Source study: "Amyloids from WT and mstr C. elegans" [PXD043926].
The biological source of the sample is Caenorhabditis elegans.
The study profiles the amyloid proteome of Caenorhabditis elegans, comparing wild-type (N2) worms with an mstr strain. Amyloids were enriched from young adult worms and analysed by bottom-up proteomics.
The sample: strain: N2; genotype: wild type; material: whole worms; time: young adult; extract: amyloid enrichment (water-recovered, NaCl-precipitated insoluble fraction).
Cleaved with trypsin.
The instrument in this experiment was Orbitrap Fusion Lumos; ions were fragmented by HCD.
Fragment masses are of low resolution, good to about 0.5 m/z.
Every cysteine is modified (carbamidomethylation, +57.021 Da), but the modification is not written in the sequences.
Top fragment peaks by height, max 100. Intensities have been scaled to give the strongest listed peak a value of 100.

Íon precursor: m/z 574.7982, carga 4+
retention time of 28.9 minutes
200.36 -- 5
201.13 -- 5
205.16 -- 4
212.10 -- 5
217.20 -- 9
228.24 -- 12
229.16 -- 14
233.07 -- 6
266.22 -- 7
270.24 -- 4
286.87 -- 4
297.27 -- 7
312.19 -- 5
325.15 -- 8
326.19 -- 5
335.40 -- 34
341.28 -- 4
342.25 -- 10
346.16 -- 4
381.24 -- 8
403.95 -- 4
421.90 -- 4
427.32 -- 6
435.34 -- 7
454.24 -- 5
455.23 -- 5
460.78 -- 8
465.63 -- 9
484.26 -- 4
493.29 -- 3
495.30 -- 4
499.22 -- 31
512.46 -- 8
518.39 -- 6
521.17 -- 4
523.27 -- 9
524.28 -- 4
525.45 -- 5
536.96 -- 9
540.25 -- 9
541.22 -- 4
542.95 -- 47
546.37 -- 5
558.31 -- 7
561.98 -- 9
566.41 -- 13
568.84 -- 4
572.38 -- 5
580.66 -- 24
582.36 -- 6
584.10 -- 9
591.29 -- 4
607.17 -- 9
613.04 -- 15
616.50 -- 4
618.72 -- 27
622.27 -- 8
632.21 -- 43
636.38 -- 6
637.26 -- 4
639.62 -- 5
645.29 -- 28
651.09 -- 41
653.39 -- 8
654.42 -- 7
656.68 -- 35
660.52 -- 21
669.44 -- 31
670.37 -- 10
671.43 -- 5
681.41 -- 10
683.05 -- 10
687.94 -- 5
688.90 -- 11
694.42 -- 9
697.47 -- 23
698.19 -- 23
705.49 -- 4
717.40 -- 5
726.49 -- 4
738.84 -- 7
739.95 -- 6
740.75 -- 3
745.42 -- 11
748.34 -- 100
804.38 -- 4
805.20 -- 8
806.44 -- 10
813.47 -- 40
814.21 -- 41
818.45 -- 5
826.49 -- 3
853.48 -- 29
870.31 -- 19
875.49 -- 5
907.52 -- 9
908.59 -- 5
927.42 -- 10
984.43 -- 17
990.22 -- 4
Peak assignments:
435.34  y3 +FIR
572.38  y4 +H
669.44  y5 +P
335.40  y5²⁺
806.44  y6 +H
907.52  y7 +T
632.21  y10²⁺ +LNK
697.47  y11²⁺ +M
748.34  y12²⁺ +T
499.22  y12³⁺
813.47  y13²⁺ +M
542.95  y13³⁺
870.31  y14²⁺ +L
927.42  y15²⁺ +N
984.43  y16²⁺ +N
656.68  y16³⁺
217.20  b2 +ES
558.31  b5 +LNN
312.19  b3-H2O
540.25  b5-H2O
670.37  y5 13C
908.59  y7 13C
Sequences that fit: {"ESLNNLMTMLNKTHPHFIR": "very strong, 99%"}
Modifications: none
Calculated mass: 2295.1616 Da
Error: +0.9 ppm
Bond coverage: 13 of 18
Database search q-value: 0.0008
Protein: Myosin-4 (unc-54, P02566)
Species: Caenorhabditis elegans
Precursor neutral mass: 2295.164 Da
Order taken from the database: E1-S2, L10-K12, F17-R19